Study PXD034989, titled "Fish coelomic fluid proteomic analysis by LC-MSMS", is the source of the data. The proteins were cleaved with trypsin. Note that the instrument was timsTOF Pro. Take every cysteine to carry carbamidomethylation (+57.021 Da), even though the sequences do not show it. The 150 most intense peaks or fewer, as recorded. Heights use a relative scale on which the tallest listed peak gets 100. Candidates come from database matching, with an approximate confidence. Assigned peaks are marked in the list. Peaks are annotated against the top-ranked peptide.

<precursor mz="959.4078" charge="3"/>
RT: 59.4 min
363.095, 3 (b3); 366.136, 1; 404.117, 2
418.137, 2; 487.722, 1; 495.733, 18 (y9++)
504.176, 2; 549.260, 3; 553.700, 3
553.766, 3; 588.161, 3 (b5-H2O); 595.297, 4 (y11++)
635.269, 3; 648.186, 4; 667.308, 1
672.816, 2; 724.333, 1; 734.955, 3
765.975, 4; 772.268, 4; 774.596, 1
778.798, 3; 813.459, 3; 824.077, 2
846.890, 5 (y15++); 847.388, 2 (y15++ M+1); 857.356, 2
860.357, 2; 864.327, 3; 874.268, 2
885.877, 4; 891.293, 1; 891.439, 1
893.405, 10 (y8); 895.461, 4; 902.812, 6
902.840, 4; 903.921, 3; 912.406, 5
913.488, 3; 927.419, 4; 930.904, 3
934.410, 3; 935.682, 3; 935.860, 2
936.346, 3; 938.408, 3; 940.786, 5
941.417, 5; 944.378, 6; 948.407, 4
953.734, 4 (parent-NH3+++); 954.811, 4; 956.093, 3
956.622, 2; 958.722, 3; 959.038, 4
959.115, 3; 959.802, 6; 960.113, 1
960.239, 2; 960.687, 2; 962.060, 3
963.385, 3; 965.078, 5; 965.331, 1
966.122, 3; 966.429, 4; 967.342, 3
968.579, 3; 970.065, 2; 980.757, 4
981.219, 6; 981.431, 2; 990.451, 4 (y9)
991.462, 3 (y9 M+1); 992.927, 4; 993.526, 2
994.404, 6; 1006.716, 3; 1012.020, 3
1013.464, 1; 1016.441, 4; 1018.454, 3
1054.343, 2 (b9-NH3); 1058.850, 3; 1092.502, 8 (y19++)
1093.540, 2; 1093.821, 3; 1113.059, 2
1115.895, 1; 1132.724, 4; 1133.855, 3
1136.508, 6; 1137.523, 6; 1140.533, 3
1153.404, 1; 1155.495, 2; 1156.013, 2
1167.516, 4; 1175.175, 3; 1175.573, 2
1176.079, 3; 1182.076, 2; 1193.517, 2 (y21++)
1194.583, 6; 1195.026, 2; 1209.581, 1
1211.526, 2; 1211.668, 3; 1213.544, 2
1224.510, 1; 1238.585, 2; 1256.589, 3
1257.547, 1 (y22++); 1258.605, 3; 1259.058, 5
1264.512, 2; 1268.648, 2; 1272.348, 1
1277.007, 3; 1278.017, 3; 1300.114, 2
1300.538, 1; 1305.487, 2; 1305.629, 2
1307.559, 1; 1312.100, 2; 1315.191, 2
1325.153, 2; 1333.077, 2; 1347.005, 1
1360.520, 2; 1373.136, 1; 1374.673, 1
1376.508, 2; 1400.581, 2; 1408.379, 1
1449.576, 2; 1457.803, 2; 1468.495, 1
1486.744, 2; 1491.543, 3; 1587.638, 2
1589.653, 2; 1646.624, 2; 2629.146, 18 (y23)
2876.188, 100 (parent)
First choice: SCDQDSSQYLCDIDKAPPNSDFTGR [fairly confident]
PTMs: only the fixed ones; Chemical formula: C117H178N34O47S2; Calculated monoisotopic mass: 2875.2025 Da; Precursor error: -0.3 ppm; Matched intensity: 35%